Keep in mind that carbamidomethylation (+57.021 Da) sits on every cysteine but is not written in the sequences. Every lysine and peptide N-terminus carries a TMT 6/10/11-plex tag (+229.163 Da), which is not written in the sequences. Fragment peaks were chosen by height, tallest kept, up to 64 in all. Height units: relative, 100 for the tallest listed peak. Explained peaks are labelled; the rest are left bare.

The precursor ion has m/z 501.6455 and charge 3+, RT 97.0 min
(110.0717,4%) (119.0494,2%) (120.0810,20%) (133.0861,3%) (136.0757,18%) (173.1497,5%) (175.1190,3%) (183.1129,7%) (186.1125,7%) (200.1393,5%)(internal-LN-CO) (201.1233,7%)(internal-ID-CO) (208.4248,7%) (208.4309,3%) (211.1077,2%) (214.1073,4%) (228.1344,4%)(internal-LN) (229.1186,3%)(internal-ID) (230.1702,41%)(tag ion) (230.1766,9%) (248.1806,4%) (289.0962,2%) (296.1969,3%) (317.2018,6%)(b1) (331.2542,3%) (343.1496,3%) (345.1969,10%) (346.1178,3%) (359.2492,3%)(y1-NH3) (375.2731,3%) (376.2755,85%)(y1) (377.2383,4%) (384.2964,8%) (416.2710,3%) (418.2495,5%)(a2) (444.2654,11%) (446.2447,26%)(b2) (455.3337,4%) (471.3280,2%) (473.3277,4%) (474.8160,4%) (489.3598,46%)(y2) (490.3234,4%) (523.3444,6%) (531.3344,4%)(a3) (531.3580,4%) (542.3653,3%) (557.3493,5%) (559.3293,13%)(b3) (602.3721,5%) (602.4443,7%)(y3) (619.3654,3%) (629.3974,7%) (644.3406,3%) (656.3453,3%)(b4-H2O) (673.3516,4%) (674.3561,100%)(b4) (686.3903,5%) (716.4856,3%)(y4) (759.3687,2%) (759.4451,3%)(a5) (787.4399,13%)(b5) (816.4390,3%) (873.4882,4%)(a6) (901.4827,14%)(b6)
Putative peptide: SEIDLNLIK
How sure: 99%
Molecular formula: C62[13C]8H121N13[15N]2O20 | Calculated mass: 1501.9121 Da | Bond coverage: 8 of 8 | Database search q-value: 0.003 | Precursor neutral mass: 1501.915 Da

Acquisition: Species: Homo sapiens. Conditions of this sample: run type: fraction series; material: cells; fraction: 4. The protease used was trypsin. Fragmentation was carried out by HCD, with Q Exactive HF as the instrument.